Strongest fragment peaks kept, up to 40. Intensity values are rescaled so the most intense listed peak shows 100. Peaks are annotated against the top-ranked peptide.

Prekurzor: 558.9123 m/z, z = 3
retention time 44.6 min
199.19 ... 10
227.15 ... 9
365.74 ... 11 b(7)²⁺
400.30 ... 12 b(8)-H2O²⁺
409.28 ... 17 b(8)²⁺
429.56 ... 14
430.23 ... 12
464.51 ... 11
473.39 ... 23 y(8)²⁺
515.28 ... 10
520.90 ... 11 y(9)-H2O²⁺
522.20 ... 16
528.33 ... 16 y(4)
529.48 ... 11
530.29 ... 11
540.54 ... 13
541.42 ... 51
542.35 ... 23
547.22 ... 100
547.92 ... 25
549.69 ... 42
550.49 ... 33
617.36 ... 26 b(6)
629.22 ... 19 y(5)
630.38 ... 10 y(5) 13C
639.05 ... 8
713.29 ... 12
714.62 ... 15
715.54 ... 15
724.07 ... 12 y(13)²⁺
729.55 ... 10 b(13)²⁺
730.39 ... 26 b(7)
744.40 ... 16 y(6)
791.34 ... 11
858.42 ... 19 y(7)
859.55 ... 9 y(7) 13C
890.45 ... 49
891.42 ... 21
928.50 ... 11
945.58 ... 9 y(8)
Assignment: NNSDADLSNDTFYAK
Chance of being right: 99%
Mods: none
Chemical formula: C70H103N19O29
Calculated mass: 1673.7169 Da
Error: -1.1 ppm
Bonds covered: 8 of 14
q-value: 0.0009
Precursor neutral mass: 1673.715 Da
Order taken from the database: S3-D6, F12-Y13, A14-K15

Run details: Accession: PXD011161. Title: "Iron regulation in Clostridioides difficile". The sample was obtained from Clostridioides difficile 050-P50-2011. Sample conditions: material: cells (cytoplasmic proteome); genotype: wild type; treatment: high iron; dose: 15 µM iron; time: exponential growth phase; medium: Clostridium difficile minimal medium (CDMM). Digestion: trypsin. Fragmentation by CID; spectra measured on LTQ Orbitrap Elite. Fragment m/z values are accurate only to about 0.5.